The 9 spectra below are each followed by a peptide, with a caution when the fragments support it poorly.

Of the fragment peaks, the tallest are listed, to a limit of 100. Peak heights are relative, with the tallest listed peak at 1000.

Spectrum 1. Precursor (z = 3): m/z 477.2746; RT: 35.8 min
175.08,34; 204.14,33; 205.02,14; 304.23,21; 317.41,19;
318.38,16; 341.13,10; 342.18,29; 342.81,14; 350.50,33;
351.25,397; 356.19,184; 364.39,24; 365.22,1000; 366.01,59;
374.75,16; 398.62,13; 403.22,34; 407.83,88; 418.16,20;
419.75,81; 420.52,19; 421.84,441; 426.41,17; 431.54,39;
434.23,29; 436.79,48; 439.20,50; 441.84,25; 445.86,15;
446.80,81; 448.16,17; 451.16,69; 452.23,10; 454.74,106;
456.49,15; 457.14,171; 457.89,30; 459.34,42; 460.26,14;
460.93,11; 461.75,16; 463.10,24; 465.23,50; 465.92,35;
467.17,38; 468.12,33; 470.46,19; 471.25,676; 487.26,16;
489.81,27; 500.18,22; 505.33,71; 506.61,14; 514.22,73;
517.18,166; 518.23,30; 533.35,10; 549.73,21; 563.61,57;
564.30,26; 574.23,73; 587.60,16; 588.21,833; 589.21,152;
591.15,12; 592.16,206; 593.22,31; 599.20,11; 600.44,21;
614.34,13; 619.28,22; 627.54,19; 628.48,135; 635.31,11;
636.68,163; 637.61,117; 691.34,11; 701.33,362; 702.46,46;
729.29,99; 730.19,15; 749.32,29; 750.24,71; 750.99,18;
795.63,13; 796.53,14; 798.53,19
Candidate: [TMTpro]-LSSHIANVER (confidence 0.99)
Fragment matches:
y1: 175.08
y2: 304.23
y6^2: 351.25
b4^2: 365.22
y3: 403.22
b1: 418.16
y7^2: 419.75
b5^2: 421.84
b6^2: 457.14
prec-18^3: 471.25
y4-17: 500.18
b7^2: 514.22
y4: 517.18
y4 M+1: 518.23
a3: 564.30
b3-18: 574.23
y5: 588.21
y5 M+1: 589.21
b3: 592.16
b3 M+1: 593.22
b9^2: 628.48
y6: 701.33
y6 M+1: 702.46
b4: 729.29
b4 M+1: 730.19

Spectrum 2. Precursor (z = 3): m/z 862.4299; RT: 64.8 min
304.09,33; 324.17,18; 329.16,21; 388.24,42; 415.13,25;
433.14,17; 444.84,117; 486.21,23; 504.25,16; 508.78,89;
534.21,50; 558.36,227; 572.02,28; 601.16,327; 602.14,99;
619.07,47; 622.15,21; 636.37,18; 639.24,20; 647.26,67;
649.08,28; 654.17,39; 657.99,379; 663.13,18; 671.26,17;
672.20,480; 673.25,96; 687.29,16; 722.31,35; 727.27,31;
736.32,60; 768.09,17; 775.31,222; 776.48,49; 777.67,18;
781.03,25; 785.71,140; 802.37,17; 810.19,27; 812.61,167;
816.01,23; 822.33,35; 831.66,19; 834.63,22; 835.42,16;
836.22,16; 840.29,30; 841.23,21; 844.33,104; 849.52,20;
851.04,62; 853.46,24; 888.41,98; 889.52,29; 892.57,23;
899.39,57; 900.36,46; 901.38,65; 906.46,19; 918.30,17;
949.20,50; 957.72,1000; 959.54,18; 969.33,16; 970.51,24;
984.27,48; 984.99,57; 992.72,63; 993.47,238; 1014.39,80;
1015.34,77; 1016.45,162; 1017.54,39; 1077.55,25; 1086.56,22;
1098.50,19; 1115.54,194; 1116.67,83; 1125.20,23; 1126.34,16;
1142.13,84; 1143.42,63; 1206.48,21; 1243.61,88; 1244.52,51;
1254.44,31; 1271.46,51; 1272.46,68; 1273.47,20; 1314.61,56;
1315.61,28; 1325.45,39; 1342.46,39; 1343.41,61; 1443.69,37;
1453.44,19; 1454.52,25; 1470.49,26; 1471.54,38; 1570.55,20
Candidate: not identified

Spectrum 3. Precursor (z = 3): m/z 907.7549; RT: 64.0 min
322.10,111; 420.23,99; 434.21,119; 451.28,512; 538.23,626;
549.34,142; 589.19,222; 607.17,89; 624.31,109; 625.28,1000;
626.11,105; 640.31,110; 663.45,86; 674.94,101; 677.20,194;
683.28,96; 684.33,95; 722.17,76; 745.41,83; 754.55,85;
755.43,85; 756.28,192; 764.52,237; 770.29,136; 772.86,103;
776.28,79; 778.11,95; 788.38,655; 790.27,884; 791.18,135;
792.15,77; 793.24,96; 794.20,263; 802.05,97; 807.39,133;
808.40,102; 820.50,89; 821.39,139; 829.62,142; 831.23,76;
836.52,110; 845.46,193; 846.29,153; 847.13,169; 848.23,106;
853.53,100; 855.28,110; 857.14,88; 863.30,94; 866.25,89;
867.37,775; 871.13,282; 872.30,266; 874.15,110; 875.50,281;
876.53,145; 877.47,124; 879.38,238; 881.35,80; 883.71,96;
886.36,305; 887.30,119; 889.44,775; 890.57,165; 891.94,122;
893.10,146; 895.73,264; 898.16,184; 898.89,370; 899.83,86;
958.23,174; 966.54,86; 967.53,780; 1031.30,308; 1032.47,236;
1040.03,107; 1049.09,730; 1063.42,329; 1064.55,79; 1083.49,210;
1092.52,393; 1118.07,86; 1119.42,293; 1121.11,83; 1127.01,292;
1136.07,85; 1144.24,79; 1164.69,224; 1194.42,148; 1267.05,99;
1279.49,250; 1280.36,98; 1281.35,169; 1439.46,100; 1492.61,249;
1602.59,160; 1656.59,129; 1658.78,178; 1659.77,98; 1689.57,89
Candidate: [TMTpro]-EDQLLC[Carbamidomethyl]TDC[Carbamidomethyl]YSN[Deamidated]EYSSK[TMTpro] (confidence 0.98)
Protein's organism: Homo sapiens
Fragment matches:
b1 or y1-17: 434.21
y1: 451.28
y2: 538.23
y3: 625.28
y3 M+1: 626.11
b8^2: 640.31
b3: 677.20
y9^2: 722.17
y4-18 or y10-18^2: 770.29
y4: 788.38
b4: 790.27
b4 M+1: 791.18
b10^2: 802.05
b11^2: 845.46
b5-17: 886.36
b5-17 M+1: 887.30
y13^2: 966.54
b13^2: 967.53
b14-18^2: 1040.03
b14^2: 1049.09
b6: 1063.42
b6 M+1: 1064.55
b15-18^2: 1083.49
b15^2: 1092.52
y7: 1119.42
b16-18^2: 1127.01
b16^2 or y16-17^2: 1136.07
y16^2: 1144.24
b8: 1279.49
b8 M+1: 1280.36
b9: 1439.46
b10: 1602.59
b11: 1689.57

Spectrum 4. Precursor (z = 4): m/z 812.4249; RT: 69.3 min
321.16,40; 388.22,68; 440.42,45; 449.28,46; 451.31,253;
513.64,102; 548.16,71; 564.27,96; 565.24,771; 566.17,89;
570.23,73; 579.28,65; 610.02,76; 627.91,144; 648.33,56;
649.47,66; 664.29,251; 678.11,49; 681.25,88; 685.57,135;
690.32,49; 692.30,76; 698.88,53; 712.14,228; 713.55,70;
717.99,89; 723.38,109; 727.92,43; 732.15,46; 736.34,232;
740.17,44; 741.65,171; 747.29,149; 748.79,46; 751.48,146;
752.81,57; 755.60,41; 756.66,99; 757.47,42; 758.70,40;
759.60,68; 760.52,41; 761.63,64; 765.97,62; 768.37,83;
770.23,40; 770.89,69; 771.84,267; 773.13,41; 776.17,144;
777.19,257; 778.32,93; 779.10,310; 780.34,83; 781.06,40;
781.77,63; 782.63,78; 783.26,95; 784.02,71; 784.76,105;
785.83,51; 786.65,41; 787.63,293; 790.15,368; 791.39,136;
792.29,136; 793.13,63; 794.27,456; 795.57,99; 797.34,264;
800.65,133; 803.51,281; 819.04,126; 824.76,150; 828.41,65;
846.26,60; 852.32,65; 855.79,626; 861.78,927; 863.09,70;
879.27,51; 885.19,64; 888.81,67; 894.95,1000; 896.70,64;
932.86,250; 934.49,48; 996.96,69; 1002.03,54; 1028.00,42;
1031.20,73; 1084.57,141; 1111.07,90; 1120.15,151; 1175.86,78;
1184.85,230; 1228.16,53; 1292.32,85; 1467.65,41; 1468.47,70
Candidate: [TMTpro]-K[Succinyl]VQHELDEAEERADIAESQVNK[TMTpro] (confidence 0.85)
Fragment matches:
y1: 451.31
b5^2: 513.64
y2: 565.24
y2 M+1: 566.17
b7^2: 627.91
y3: 664.29
b15^3: 723.38
b16^3: 747.29
y11^2: 768.37
b17^3: 790.15
b18^3: 819.04
b19^3: 861.78
b20^3: 894.95
y14^2 or b21^3: 932.86
y15^2: 996.96
b14^2: 1028.00
b15^2: 1084.57
y17^2 or b16-18^2: 1111.07
b16^2: 1120.15
b17^2: 1184.85
b18^2: 1228.16
b19^2: 1292.32

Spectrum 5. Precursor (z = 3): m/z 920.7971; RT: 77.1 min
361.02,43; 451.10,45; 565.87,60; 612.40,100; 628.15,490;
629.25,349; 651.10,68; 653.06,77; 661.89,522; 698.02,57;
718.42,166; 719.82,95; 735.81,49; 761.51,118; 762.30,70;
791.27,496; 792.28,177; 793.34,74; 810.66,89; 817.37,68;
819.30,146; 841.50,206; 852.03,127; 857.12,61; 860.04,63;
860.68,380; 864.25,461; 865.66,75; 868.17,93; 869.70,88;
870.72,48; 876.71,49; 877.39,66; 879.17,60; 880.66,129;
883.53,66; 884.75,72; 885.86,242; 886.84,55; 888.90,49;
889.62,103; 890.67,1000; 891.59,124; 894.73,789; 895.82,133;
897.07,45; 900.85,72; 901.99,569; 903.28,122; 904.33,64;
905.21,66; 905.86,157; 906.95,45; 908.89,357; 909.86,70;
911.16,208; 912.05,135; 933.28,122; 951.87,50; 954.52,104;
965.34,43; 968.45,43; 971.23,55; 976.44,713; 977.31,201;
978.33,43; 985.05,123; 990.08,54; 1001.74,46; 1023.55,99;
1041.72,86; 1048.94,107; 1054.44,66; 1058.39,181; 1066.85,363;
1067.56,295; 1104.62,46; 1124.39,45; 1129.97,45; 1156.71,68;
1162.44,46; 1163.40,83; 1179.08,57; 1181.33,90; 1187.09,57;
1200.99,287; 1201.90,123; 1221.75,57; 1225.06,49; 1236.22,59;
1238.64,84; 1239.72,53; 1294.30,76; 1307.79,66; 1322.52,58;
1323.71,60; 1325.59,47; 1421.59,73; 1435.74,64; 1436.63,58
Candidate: [TMTpro]-K[Succinyl]DLYANNVLSGGTTMYPGIADR (confidence 0.90)
Fragment matches:
b7^2: 612.40
y6: 628.15
b8^2: 661.89
b9^2: 718.42
y14^2: 719.82
b3: 761.51
y7: 791.27
y7 M+1: 792.28
b12^2: 819.30
b13-18^2: 860.68
b13^2: 869.70
y17^2: 883.53
b14-18^2: 911.16
b15-18^2: 976.44
y9: 1023.55
b16^2: 1066.85
y11: 1181.33
b19^2: 1200.99
b20^2: 1236.22
y12: 1238.64
y12 M+1: 1239.72
y13: 1325.59
b9: 1435.74
b9 M+1: 1436.63

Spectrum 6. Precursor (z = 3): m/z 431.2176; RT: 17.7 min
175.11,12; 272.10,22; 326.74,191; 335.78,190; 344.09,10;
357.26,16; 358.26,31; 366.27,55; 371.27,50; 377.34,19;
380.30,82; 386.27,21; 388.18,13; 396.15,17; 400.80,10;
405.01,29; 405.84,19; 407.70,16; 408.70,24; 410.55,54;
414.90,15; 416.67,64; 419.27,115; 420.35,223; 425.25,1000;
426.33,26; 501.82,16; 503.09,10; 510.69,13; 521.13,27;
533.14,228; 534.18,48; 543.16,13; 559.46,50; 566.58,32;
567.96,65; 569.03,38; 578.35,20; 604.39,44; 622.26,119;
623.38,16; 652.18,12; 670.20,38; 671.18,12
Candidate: [TMTpro]-DTTHTC[Carbamidomethyl]PR (confidence 0.99)
Protein's organism: Homo sapiens
Fragment matches:
y2: 272.10
y5-18^2: 326.74
y5^2: 335.78
b4-18^2: 371.27
b4^2: 380.30
y6^2: 386.27
b1: 420.35
prec-18^3: 425.25
b2: 521.13
y4: 533.14
y4 M+1: 534.18
b3: 622.26
b3 M+1: 623.38
y5: 670.20
y5 M+1: 671.18

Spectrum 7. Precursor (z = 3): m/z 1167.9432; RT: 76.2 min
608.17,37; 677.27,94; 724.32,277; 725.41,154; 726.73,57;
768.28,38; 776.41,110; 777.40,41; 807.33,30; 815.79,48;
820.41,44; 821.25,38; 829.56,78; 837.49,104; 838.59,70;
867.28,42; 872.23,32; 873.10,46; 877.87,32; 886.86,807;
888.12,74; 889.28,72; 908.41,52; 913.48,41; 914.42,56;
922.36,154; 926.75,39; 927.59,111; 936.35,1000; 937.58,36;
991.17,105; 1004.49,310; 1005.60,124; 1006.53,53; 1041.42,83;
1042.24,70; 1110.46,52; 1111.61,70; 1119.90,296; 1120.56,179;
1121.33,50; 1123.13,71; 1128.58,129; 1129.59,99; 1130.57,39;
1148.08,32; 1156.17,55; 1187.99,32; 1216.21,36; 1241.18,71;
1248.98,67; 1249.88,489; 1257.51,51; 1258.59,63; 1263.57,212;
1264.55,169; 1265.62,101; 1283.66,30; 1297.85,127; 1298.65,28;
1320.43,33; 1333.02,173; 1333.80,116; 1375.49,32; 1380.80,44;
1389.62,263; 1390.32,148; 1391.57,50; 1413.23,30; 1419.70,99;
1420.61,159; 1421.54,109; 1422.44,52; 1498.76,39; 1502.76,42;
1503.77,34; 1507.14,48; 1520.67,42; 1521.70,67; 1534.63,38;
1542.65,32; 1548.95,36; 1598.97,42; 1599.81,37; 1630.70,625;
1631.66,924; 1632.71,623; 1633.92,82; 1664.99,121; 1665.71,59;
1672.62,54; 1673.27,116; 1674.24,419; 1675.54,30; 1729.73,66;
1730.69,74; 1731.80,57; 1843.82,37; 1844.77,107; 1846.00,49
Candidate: [TMTpro]-TTGIVLDSGDGVTHN[Deamidated]VPIYEGYALPHAIMR (confidence 0.90)
Fragment matches:
b4: 677.27
y6: 724.32
y6 M+1: 725.41
b5: 776.41
b5 M+1: 777.40
y14^2: 815.79
y7: 837.49
y7 M+1: 838.59
b15^2: 886.86
y8: 908.41
b16-18^2: 927.59
b16^2: 936.35
y17^2: 991.17
b7: 1004.49
b7 M+1: 1005.60
b18^2: 1041.42
y10-18: 1110.46
y20^2: 1119.90
b19^2: 1123.13
y10: 1128.58
y10 M+1: 1129.59
b21^2: 1216.21
y23^2: 1249.88
y11: 1257.51
b10: 1263.57
b10 M+1: 1264.55
b22^2: 1297.85
b23^2: 1333.02
b24^2: 1389.62
y26^2: 1413.23
b12: 1419.70
y12: 1420.61
y12 M+1: 1421.54
b13-18: 1502.76
b13-18 M+1: 1503.77
b13: 1520.67
y14: 1630.70
y15: 1729.73
y15 M+1: 1730.69
y16: 1844.77

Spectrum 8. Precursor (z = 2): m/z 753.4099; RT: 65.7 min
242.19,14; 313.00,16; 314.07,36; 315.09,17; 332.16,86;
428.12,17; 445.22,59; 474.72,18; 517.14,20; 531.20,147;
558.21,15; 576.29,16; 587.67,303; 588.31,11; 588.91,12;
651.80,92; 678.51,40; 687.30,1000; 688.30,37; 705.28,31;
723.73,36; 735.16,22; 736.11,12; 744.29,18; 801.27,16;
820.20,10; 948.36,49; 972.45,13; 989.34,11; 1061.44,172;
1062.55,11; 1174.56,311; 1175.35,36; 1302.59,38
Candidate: [TMTpro]-GTLEDQIIQAN (confidence 0.99)
Fragment matches:
y3-18: 314.07
y3: 332.16
b3: 576.29
b4-18: 687.30
b4: 705.28
b6: 948.36
b7: 1061.44
b7 M+1: 1062.55
b8: 1174.56
b9: 1302.59

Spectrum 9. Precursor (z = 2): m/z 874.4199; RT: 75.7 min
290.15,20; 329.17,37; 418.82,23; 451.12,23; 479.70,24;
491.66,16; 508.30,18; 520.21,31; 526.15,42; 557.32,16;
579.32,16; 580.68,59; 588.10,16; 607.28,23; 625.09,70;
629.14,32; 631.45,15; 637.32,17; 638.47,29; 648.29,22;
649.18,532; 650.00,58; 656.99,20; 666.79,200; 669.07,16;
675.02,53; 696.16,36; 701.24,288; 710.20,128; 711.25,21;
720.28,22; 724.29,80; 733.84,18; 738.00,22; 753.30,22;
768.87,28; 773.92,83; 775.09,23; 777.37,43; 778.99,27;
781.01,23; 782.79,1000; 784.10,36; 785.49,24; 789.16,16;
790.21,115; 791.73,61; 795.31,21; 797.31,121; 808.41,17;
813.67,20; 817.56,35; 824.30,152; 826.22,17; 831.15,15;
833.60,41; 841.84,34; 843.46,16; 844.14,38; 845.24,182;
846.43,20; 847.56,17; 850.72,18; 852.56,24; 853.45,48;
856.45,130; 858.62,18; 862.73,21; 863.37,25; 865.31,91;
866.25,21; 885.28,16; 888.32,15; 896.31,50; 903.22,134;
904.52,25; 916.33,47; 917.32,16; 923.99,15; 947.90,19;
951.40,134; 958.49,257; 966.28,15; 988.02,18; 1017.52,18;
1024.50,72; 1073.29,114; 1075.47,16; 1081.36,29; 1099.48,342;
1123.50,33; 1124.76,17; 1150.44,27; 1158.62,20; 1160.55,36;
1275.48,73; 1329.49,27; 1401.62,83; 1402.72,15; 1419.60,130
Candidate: [TMTpro]-NTEPVLDSDGSYF (confidence 0.99)
Fragment matches:
y2: 329.17
b2: 520.21
b3: 649.18
b3 M+1: 650.00
y6: 675.02
y7: 790.21
b5: 845.24
b5 M+1: 846.43
prec-18^2: 865.31
y8: 903.22
b6: 958.49
b7: 1073.29
y10-18: 1081.36
y10: 1099.48
b8: 1160.55
b9: 1275.48
y12: 1329.49
b11-18: 1401.62
b11-18 M+1: 1402.72
b11: 1419.60

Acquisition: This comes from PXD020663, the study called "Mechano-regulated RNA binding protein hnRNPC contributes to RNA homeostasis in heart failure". The sample was prepared from Homo sapiens. The study asks how extracellular matrix remodelling in heart failure changes the RNA-binding protein hnRNPC, its localisation to the sarcomeric Z-disk, and alternative splicing. The proteomics part uses hnRNPC immunoprecipitation and TMT-labelled quantitative proteomics. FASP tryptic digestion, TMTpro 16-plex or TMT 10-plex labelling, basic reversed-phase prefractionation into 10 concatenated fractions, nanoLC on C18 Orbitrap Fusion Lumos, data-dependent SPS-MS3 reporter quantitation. Enzymatic digestion was performed using trypsin. The spectra come from Orbitrap Fusion Lumos, and fragmentation was by CID. Low-resolution MS/MS; allow 0.5 m/z on fragment masses.